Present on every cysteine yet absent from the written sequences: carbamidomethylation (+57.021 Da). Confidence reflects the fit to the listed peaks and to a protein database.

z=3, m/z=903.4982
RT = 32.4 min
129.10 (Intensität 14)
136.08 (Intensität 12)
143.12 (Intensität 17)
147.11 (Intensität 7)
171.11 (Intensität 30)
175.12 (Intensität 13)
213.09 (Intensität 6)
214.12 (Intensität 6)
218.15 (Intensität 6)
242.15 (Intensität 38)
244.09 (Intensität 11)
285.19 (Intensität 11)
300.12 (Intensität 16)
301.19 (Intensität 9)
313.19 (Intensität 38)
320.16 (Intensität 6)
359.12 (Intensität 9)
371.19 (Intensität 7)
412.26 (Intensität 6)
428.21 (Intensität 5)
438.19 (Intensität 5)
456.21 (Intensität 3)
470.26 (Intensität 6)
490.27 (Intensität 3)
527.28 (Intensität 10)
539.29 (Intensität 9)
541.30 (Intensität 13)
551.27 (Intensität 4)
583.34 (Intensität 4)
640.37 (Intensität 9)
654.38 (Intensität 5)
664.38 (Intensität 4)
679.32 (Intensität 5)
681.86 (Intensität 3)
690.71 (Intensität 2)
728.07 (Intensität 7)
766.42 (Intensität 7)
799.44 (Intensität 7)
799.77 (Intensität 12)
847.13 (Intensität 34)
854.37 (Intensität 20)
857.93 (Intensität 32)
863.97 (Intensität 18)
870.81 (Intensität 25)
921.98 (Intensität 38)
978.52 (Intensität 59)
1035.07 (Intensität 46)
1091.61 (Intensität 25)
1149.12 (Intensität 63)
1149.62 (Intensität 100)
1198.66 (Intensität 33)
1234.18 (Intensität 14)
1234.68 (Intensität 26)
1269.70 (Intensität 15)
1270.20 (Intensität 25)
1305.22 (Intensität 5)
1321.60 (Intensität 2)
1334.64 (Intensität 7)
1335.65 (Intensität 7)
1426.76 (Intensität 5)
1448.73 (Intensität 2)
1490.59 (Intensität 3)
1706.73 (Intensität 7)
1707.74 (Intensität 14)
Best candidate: VAAAVDLIIKSHQGLDRQELSFAAR
Confidence in the match: 0.99
Intensity explained: 68%
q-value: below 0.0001
Neutral mass: 2707.473 Da
Explained peaks:
- 175.12: y1
- 664.38: y6
- 539.29: y9++
- 681.86: y12++
- 857.93: y15++
- 921.98: y16++
- 978.52: y17++
- 1035.07: y18++
- 1091.61: y19++
- 1149.12: y20++
- 1198.66: y21++
- 1234.18: y22++
- 1269.70: y23++
- 1305.22: y24++
- 171.11: b2
- 242.15: b3
- 313.19: b4
- 412.26: b5
- 527.28: b6
- 640.37: b7
- 143.12: a2
- 285.19: a4
- 214.12: int. AAA
- 371.19: int. QEL
- 1149.62: y20++ 13C
- 1234.68: y22++ 13C
- 1270.20: y23++ 13C

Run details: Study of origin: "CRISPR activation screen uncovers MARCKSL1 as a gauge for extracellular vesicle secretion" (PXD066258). The sample comes from Homo sapiens. Digestion was done with trypsin. Note that fragmentation was by HCD.